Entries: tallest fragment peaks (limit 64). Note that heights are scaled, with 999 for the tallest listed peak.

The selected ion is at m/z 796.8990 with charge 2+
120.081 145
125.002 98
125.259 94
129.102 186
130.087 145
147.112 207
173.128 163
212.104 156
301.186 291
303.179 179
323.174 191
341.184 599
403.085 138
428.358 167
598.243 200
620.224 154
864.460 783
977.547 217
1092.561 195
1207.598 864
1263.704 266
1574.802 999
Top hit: QGSIDDINSQQFLK
Posterior probability: 0.90
Next best: none in contention
Mods: none | Elemental formula: C68H109N19O25 | Intensity explained: 46% | Cleavages seen: 5 of 13 | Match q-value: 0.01 | From protein: Phosphorylase b kinase regulatory subunit (LOC113493277, A0A7E5VFB3) | Residues: 13-26 | Observed mass: 1591.783 Da
Ions assigned: imm. F 120.08 | y1-H2O 129.10 | y1-NH3 130.09 | y1 147.11 | b6-H2O 598.24 | y7 864.46 | y8 977.55 | y9 1092.56 | y10 1207.60

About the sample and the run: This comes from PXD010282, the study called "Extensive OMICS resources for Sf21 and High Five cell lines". The study covers Spodoptera frugiperda and Trichoplusia ni. Conditions of this sample: strain: High Five; material: cells; extract: tryptic peptides, high pH reversed-phase prefractionated; method: MaxQuant Andromeda peak list, HCD FTMS. Peptides were produced with trypsin as the protease. Where isotope peaks gave a fragment's charge, it was converted to its singly charged m/z.